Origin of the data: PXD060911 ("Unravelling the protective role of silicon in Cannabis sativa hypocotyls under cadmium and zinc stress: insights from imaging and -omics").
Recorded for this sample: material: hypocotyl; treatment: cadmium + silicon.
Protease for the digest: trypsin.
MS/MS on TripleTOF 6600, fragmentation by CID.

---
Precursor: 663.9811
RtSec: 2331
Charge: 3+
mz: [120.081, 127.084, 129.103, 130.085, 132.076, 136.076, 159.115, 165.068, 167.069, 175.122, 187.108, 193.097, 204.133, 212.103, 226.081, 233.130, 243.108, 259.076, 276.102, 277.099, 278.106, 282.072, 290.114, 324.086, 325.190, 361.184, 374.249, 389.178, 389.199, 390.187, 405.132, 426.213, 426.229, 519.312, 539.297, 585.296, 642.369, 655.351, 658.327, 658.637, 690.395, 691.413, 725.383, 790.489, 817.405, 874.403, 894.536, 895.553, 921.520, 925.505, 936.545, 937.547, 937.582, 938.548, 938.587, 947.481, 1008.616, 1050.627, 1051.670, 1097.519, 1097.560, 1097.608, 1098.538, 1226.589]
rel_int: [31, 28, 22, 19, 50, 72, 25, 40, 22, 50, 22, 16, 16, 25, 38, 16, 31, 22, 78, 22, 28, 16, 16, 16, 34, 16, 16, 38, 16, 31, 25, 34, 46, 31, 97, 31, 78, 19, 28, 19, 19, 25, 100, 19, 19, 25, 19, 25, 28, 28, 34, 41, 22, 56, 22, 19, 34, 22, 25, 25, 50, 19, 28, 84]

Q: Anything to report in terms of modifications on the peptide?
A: No modifications to list.

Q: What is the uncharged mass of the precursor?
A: With 1.00728 as the proton mass, (m/z − 1.00728) × 3 = 1988.921 Da.

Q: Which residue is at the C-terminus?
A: Arginine, written R.

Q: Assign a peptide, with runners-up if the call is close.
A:
* NQDGYSVEGDSLWLHNR, probability 99%

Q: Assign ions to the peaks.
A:
- 136.08: imm Y
- 175.12: y1
- 226.08: b2-NH3
- 243.11: b2
- 426.21: y3
- 539.30: y4
- 725.38: y5
- 874.40: y15++
- 925.51: y7
- 1097.56: y9
- 1226.59: y10

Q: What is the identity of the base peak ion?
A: The signal at m/z 725.383 corresponds to y5, namely the last 5 residues (WLHNR), charge 1+.

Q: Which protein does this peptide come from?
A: Purple acid phosphatase (G4B88_029128, A0A7J6F0B8), residues 442 to 458; number of other genes with the same peptide: 1.